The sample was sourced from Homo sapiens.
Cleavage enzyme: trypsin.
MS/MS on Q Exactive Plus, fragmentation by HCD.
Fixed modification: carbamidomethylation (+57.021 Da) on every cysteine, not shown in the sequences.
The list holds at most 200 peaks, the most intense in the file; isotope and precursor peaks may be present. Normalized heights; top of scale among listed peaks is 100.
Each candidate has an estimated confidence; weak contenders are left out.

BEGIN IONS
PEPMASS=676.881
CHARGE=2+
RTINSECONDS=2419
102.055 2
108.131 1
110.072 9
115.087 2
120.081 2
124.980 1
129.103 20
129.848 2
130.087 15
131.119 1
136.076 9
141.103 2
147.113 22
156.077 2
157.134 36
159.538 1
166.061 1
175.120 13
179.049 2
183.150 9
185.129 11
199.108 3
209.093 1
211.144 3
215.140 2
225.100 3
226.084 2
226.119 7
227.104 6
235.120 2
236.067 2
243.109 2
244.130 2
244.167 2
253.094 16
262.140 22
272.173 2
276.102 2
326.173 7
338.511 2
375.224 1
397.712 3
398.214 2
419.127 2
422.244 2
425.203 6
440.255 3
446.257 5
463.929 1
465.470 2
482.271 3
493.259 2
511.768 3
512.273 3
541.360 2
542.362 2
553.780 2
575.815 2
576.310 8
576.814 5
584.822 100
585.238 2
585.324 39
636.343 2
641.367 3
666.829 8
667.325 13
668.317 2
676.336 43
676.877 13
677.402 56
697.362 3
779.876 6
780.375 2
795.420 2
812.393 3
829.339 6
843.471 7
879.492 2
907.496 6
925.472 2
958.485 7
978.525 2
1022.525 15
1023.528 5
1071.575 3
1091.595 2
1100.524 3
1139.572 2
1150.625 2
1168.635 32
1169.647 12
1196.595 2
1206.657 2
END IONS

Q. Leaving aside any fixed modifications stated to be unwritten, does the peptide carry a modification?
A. No modifications to list.

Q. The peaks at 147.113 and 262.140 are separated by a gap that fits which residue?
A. A difference of 115.027 is observed; it matches aspartate (D), residue mass 115.027.

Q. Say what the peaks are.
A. 147.113 -> y1 +K; 262.140 -> y2 +D; 375.224 -> y3 +L; 843.471 -> y7; 422.244 -> y7++; 958.485 -> y8 +D; 1071.575 -> y9 +I; 1168.635 -> y10 +P; 584.822 -> y10++; 641.367 -> y11++ +L; 185.129 -> b2 +AL; 978.525 -> b9; 1206.657 -> b11 +LD; 129.103 -> y1-H2O; 130.087 -> y1-NH3; 244.130 -> y2-H2O; 1150.625 -> y10-H2O; 575.815 -> y10-H2O++; 576.310 -> y10-NH3++; 157.134 -> a2; 183.150 -> int LP-CO; 211.144 -> int LP; 215.140 -> int TL; 326.173 -> int PID; 482.271 -> int PIDR; 576.814 -> y10-NH3++ isotope; 585.324 -> y10++ isotope; 1169.647 -> y10 isotope

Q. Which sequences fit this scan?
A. ALPIDRPNTLDK
Reliability: 0.99

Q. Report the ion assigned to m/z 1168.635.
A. What appears at m/z 1168.635 is y10, namely the last 10 residues (PIDRPNTLDK), charge 1+.

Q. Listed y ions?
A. y1, y2, y3, y7, y8, y9, y10 and y11.

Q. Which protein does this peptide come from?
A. Rho GTPase-activating protein 36 (ARHGAP36, Q6ZRI8), residues 85 to 96.